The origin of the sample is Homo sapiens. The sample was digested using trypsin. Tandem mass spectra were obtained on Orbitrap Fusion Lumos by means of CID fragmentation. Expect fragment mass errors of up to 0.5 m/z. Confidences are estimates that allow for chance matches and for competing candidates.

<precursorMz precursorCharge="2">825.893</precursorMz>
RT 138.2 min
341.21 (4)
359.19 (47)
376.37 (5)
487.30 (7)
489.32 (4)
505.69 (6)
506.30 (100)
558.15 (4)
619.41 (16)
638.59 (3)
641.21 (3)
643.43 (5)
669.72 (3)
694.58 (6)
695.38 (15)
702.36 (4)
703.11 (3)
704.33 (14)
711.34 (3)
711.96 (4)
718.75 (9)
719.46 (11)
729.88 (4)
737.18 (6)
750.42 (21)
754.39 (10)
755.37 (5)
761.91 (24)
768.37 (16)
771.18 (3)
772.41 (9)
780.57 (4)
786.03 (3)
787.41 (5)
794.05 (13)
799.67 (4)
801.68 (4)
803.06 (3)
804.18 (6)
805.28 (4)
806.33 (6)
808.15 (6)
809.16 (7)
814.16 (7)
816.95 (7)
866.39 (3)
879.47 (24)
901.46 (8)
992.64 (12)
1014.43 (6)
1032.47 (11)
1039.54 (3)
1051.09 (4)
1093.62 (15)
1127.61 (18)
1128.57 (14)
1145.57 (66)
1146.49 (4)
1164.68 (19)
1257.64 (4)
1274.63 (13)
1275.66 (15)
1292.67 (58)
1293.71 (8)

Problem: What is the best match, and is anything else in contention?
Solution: {"NDQEATLEMLFPSR": 0.99}

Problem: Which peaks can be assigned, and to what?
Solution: y3 (359.19) | b4 (487.30) | y4-17 (489.32) | y4 (506.30) | b5 (558.15) | y5 (619.41) | b6-18 (641.21) | y6 (750.42) | b7-18 (754.39) | b7 (772.41) | precursor-18^2 (816.95) | y7 (879.47) | b8 (901.46) | y8 (992.64) | b9-18 (1014.43) | b9 (1032.47) | y9 (1093.62) | b10-18 (1127.61) | b10 (1145.57) | b10 iso1 (1146.49) | y10 (1164.68) | b11-18 (1274.63) | y11-18 or b11-17 (1275.66) | b11 (1292.67) | y11 (1293.71)

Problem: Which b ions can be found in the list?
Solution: b4, b5, b7, b8, b9, b10 and b11.

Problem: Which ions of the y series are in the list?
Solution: y3, y4, y5, y6, y7, y8, y9, y10 and y11.

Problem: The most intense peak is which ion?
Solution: The peak at m/z 506.30 belongs to y4, i.e. the last 4 residues (FPSR), charge 1+.